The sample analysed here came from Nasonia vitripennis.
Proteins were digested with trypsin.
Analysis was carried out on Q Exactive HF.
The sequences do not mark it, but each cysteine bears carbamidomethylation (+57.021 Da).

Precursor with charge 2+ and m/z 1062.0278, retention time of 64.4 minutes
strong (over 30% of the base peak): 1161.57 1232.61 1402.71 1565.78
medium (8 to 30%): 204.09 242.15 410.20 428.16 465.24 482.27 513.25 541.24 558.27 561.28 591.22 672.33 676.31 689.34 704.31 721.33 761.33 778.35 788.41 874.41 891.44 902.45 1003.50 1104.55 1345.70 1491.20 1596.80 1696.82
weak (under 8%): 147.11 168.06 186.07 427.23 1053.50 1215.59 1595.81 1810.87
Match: AGIANMYGIAGTTNVQGEEVK [confident, 99%]
Modified residues: none; Elemental formula: C90H147N25O32S; Theoretical neutral mass: 2122.0365 Da; Precursor error: +2.2 ppm; Precursor neutral mass: 2122.041 Da
Identified fragments: y1 147.11, y5 561.28, y6 689.34, y7 788.41, y8 902.45, y9 1003.50, y10 1104.55, y11 1161.57, y12 1232.61, y13 1345.70, y14 1402.71, y15 1565.78, y16 1696.82, y17 1810.87, b3 242.15, b5 427.23, b6 558.27, b7 721.33, b8 778.35, b9 891.44, y12-NH3 1215.59, b5-NH3 410.20, b6-NH3 541.24, b7-NH3 704.31, b8-NH3 761.33, b9-NH3 874.41, p-NH3++ 1053.50